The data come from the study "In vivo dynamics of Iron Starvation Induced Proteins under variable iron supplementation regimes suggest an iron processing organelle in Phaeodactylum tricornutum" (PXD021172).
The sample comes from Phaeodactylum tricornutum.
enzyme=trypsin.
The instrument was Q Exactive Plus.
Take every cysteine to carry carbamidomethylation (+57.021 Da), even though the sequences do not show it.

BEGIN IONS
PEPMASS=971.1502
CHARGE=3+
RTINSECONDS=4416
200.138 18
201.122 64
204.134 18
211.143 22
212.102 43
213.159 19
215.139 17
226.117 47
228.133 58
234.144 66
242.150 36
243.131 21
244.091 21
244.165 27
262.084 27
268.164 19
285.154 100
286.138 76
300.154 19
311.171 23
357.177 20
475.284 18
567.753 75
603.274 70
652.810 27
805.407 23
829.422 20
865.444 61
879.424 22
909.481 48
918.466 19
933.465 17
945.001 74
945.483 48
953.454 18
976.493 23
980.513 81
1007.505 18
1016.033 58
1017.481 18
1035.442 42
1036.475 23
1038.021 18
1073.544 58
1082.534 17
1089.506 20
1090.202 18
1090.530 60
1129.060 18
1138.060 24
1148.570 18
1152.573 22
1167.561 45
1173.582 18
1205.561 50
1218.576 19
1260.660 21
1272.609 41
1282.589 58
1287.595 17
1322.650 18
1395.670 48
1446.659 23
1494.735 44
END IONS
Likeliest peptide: NM[Oxidation]ITGTSQADVAVLVIDSSQGGFEAGISK [90%]
Precursor mass error: +0.2 ppm; Bond coverage: 9 of 28; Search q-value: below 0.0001; Source protein: Elongation factor 1 alpha (Q5EUA2); Location: 83-111; Taxon: Phaeodactylum tricornutum; Precursor neutral mass: 2910.429 Da; Order taken from the database: N1-M2, I3-D10, V11-L14, S18-Q20, G21-E24, A25-I27, S28-K29
Interpreted peaks:
ion	m/z
y2	234.144
y5	475.284
y9	865.444
y12	1167.561
y13	1282.589
y14	1395.670
y15	1494.735
b2	262.084
b10	1035.442
b3-CH4SO	311.171
b13-NH3	1287.595
AGI internal	242.150
ADV internal	286.138
ADVA internal	357.177